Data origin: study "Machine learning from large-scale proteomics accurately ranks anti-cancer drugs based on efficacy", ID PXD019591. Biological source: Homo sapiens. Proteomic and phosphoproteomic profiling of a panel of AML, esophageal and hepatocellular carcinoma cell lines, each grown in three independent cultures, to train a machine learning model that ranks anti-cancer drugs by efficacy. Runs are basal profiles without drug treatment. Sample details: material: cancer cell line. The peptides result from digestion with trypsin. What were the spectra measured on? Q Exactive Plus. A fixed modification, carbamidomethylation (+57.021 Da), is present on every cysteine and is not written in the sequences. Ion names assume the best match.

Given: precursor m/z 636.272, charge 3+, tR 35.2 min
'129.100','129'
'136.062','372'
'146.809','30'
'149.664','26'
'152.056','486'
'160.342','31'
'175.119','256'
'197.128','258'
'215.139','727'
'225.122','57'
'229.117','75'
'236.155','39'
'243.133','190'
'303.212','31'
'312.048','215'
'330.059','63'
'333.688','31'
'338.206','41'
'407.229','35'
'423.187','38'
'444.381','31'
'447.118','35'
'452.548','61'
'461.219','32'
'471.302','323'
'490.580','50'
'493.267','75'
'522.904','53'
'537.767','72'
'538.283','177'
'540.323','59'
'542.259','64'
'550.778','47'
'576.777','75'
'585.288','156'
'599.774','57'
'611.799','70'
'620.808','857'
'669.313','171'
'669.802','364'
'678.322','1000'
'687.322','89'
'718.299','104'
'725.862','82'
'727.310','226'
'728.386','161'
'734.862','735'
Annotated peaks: 175.119 y1+, 215.139 a2+, 225.122 b2-H2O+, 236.155 y4++, 243.133 b2+, 303.212 y2+, 338.206 b3-H2O+, 471.302 y4+, 493.267 y9-H3PO4++, 540.323 y5-H3PO4+, 550.778 y10-H3PO4++, 669.802 y12-H3PO4++, 718.299 b13-H3PO4++, 727.310 y13-H3PO4++, 728.386 y7-H3PO4+
Sequences that fit:
* EIIDAS[Phospho]DKEGMS[Phospho]PAKR, probability 0.99
Monoisotopic mass: 1905.7945 Da
Explained intensity: 32%
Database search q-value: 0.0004
From protein: Serine/threonine-protein kinase PRP4 homolog (PRP4K, Q13523)
Organism: Homo sapiens
Precursor neutral mass: 1905.794 Da
Stretches of unproven order: E1-I2, I3-S12, P13-A14